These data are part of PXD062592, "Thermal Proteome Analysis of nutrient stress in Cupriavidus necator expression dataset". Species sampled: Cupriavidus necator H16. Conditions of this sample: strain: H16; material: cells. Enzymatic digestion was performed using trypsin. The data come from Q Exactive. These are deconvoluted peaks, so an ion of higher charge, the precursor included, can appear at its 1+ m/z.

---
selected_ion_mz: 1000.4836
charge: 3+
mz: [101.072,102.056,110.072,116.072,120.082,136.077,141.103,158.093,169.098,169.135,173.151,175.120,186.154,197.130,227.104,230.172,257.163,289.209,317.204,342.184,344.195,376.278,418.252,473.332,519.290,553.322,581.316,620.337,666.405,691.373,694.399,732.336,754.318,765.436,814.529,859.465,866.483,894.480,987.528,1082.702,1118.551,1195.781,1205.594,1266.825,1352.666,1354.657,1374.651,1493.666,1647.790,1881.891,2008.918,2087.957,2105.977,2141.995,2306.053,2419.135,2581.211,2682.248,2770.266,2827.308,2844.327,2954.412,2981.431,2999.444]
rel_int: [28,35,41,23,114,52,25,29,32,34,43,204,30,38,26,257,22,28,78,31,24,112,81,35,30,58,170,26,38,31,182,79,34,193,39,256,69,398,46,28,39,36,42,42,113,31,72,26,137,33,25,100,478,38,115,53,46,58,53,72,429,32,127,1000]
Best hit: [TMT6plex]-STYIAEPPFFQDFSMQPAATSASVR with a sodium ion in place of a proton (+21.982 Da) (unlocalised) [90%]
Protein: Aconitate hydratase (acnA, Q0K8F1) | Organism: Cupriavidus necator | Neutral mass: 2998.429 Da
Peak annotations: 101.072 (imm Q), 102.056 (imm E), 120.082 (imm F), 136.077 (imm Y), 141.103 (PA-CO internal), 158.093 (y1-NH3+), 169.098 (PA internal), 175.120 (y1+), 227.104 (EP internal), 230.172 (tag ion), 257.163 (y2-NH3+), 289.209 (a1+), 317.204 (b1+), 342.184 (PPF internal), 344.195 (y3-NH3+), 418.252 (b2+), 519.290 (y5+), 553.322 (a3+), 581.316 (b3+), 620.337 (y6+), 666.405 (a4+), 691.373 (y7+), 694.399 (b4+), 754.318 (PPFFQD[Cation:Na] internal), 765.436 (b5+), 859.465 (y9+), 866.483 (a6+), 894.480 (b6+), 987.528 (y10+), 1205.594 (y12+), 1352.666 (y13+), 1647.790 (b12+), 1881.891 (b14+), 2008.918 (y18+), 2087.957 (y19-H2O+), 2105.977 (y19+), 2306.053 (y21+), 2419.135 (y22+), 2999.444 (prec+)